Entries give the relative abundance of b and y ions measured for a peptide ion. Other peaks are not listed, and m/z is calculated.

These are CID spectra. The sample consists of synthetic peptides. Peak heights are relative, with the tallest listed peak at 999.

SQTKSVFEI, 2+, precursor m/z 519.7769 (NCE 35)
216.098 [209] <b2>
261.145 [100] <y2>
266.640 [2] <b5^2>
316.174 [5] <b6^2>
317.146 [49] <b3>
389.708 [39] <b7^2>
408.213 [184] <y3>
445.241 [713] <b4>
454.230 [999] <b8^2>
476.261 [20] <y8^2>
507.281 [21] <y4>
532.273 [16] <b5>
594.313 [44] <y5>
631.341 [225] <b6>
722.408 [100] <y6>
778.409 [362] <b7>
823.456 [503] <y7>
907.452 [540] <b8>

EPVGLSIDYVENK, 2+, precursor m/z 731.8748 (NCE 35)
227.103 [1] <b2>
261.156 [30] <y2>
326.171 [3] <b3>
383.193 [2] <b4>
384.182 [2] <y6^2>
390.198 [90] <y3>
484.240 [3] <y8^2>
489.267 [84] <y4>
496.277 [21] <b5>
540.782 [8] <y9^2>
569.293 [18] <y10^2>
583.309 [12] <b6>
618.827 [92] <y11^2>
652.330 [111] <y5>
667.354 [30] <y12^2>
696.393 [11] <b7>
767.357 [298] <y6>
811.420 [26] <b8>
880.441 [236] <y7>
967.473 [999] <y8>
974.483 [10] <b9>
1073.551 [19] <b10>
1080.557 [38] <y9>
1137.579 [153] <y10>
1202.594 [29] <b11>
1236.647 [16] <y11>
1316.637 [8] <b12>
1333.700 [1] <y12>

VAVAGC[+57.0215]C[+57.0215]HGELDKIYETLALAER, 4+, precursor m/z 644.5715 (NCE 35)
244.645 [5] <y4^2>
270.181 [32] <b3>
280.164 [3] <y5^2>
304.162 [7] <y2>
336.706 [3] <y6^2>
341.218 [18] <b4>
375.199 [30] <y3>
387.229 [1] <y7^2>
398.240 [4] <b5>
428.184 [3] <b8^2>
436.250 [1] <y11^3>
456.694 [4] <b9^2>
466.548 [1] <b13^3>
474.593 [1] <y12^3>
488.283 [42] <y4>
504.243 [2] <b14^3>
512.287 [5] <y13^3>
521.216 [3] <b10^2>
533.282 [4] <y9^2>
555.302 [10] <y14^3>
558.270 [5] <b6>
558.597 [5] <b15^3>
559.320 [68] <y5>
574.309 [2] <y15^3>
577.758 [4] <b11^2>
601.612 [7] <b16^3>
619.995 [13] <y16^3>
635.271 [60] <b12^2>
635.294 [60] <b17^3>
653.872 [9] <y11^2>
672.404 [7] <y6>
672.989 [28] <b18^3>
673.339 [28] <y17^3>
696.668 [25] <b19^3>
711.385 [9] <y12^2>
726.682 [19] <y18^3>
734.362 [23] <b20^3>
745.689 [405] <y19^3>
755.861 [6] <b14^2>
773.452 [16] <y7>
802.391 [999] <y21^3>
826.070 [167] <y22^3>
832.449 [3] <y14^2>
837.392 [9] <b15^2>
901.914 [15] <b16^2>
902.494 [18] <y8>
929.489 [1] <y16^2>
952.438 [22] <b17^2>
1008.979 [13] <b18^2>
1009.504 [6] <y17^2>
1041.424 [2] <b10>
1044.498 [29] <b19^2>
1065.557 [8] <y9>
1089.520 [1] <y18^2>
1118.030 [2] <y19^2>
1153.549 [1] <y20^2>
1154.508 [1] <b11>
1178.642 [2] <y10>
1269.535 [1] <b12>

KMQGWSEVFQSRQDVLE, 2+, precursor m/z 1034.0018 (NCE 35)
360.213 [5] <y3>
388.201 [26] <b3>
445.223 [19] <b4>
475.240 [20] <y4>
547.260 [2] <b9^2>
561.283 [4] <y9^2>
603.298 [26] <y5>
611.290 [4] <b10^2>
631.302 [92] <b5>
675.338 [6] <y11^2>
718.334 [48] <b6>
732.856 [25] <b12^2>
759.400 [112] <y6>
796.886 [40] <b13^2>
840.405 [37] <y14^2>
846.432 [391] <y7>
847.377 [232] <b7>
854.399 [932] <b14^2>
903.933 [615] <b15^2>
904.434 [615] <y15^2>
946.445 [365] <b8>
960.475 [999] <b16^2>
969.954 [118] <y16^2>
974.490 [218] <y8>

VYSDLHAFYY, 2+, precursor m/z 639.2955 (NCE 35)
182.081 [69] <y1>
263.139 [193] <b2>
345.145 [602] <y2>
350.171 [28] <b3>
407.200 [1] <y6^2>
465.198 [28] <b4>
467.227 [36] <b8^2>
492.213 [29] <y3>
508.230 [20] <y8^2>
548.759 [386] <b9^2>
563.250 [37] <y4>
578.282 [29] <b5>
589.761 [40] <y9^2>
700.309 [63] <y5>
715.341 [85] <b6>
786.378 [71] <b7>
813.393 [52] <y6>
928.420 [65] <y7>
933.446 [999] <b8>
1015.452 [707] <y8>
1096.510 [844] <b9>
1178.515 [40] <y9>

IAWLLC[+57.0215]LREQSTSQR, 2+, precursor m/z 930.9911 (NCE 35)
303.178 [42] <y2>
371.208 [602] <b3>
390.210 [171] <y3>
418.199 [15] <y7^2>
484.292 [538] <b4>
491.257 [245] <y4>
496.249 [77] <y8^2>
513.799 [52] <b8^2>
552.791 [297] <y9^2>
578.289 [493] <y5>
578.321 [493] <b9^2>
597.376 [195] <b5>
632.807 [159] <y10^2>
642.350 [61] <b10^2>
689.349 [545] <y11^2>
706.348 [979] <y6>
736.390 [61] <b12^2>
757.407 [364] <b6>
779.906 [82] <b13^2>
835.390 [999] <y7>
838.930 [388] <y13^2>
870.491 [866] <b7>
874.449 [378] <y14^2>
991.492 [56] <y8>
1026.592 [494] <b8>
1104.576 [122] <y9>
1155.634 [728] <b9>
1264.606 [80] <y10>
1283.693 [416] <b10>
1370.725 [197] <b11>
1377.690 [41] <y11>
1471.773 [152] <b12>
1490.774 [59] <y12>
1558.805 [119] <b13>
1676.854 [21] <y13>
1686.863 [529] <b14>

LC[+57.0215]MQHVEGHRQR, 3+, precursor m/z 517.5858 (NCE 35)
152.092 [1] <y2^2>
175.119 [11] <y1>
230.143 [2] <y3^2>
274.122 [78] <b2>
298.672 [4] <y4^2>
303.178 [7] <y2>
327.183 [96] <y5^2>
335.644 [1] <b5^2>
385.178 [12] <b6^2>
391.704 [39] <y6^2>
405.162 [11] <b3>
441.239 [60] <y7^2>
449.699 [13] <b7^2>
459.279 [20] <y3>
478.210 [9] <b8^2>
509.768 [188] <y8^2>
533.221 [12] <b4>
546.739 [9] <b9^2>
573.797 [120] <y9^2>
596.338 [8] <y4>
624.790 [17] <b10^2>
639.318 [999] <y10^2>
653.359 [17] <y5>
670.280 [27] <b5>
688.819 [17] <b11^2>
719.333 [293] <y11^2>
769.348 [11] <b6>
782.402 [1] <y6>
881.470 [1] <y7>
898.391 [21] <b7>
955.412 [1] <b8>
1018.529 [1] <y8>
1248.573 [1] <b10>
1277.628 [1] <y10>

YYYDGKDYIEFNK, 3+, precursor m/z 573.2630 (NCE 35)
261.156 [4] <y2>
269.137 [3] <y4^2>
325.679 [9] <y5^2>
327.134 [122] <b2>
395.674 [2] <b6^2>
407.211 [2] <y6^2>
408.224 [23] <y3>
453.187 [7] <b7^2>
464.724 [4] <y7^2>
490.197 [20] <b3>
528.772 [5] <y8^2>
534.719 [13] <b8^2>
537.267 [69] <y4>
557.282 [74] <y9^2>
591.261 [11] <b9^2>
605.224 [23] <b4>
614.796 [100] <y10^2>
650.351 [20] <y5>
655.782 [8] <b10^2>
662.246 [2] <b5>
696.328 [999] <y11^2>
729.317 [4] <b11^2>
777.859 [116] <y12^2>
786.338 [6] <b12^2>
790.341 [4] <b6>
813.414 [9] <y6>
905.368 [3] <b7>
928.441 [4] <y7>
1056.536 [2] <y8>
1068.431 [14] <b8>
1113.557 [1] <y9>
1181.515 [1] <b9>

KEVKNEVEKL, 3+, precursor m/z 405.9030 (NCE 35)
132.102 [126] <y1>
195.123 [20] <y3^2>
243.158 [39] <b4^2>
258.145 [59] <b2>
260.197 [145] <y2>
300.179 [59] <b5^2>
309.179 [34] <y5^2>
357.213 [179] <b3>
364.701 [116] <b6^2>
366.200 [90] <y6^2>
389.239 [436] <y3>
414.235 [29] <b7^2>
430.248 [74] <y7^2>
478.756 [107] <b8^2>
479.782 [776] <y8^2>
485.308 [171] <b4>
488.308 [438] <y4>
544.303 [999] <y9^2>
599.351 [59] <b5>
617.350 [128] <y5>
728.394 [22] <b6>
731.393 [67] <y6>
827.462 [50] <b7>
859.488 [10] <y7>
956.505 [62] <b8>
958.557 [8] <y8>

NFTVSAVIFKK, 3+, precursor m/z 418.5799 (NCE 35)
147.113 [5] <y1>
211.642 [5] <y3^2>
262.119 [125] <b2>
268.184 [10] <y4^2>
275.208 [2] <y2>
353.237 [10] <y6^2>
363.166 [11] <b3>
396.753 [102] <y7^2>
422.276 [6] <y3>
446.287 [150] <y8^2>
496.811 [999] <y9^2>
535.360 [21] <y4>
549.267 [5] <b5>
554.313 [8] <b10^2>
570.345 [157] <y10^2>
620.304 [5] <b6>
634.429 [2] <y5>
705.466 [1] <y6>
719.372 [4] <b7>
792.498 [7] <y7>
979.525 [1] <b9>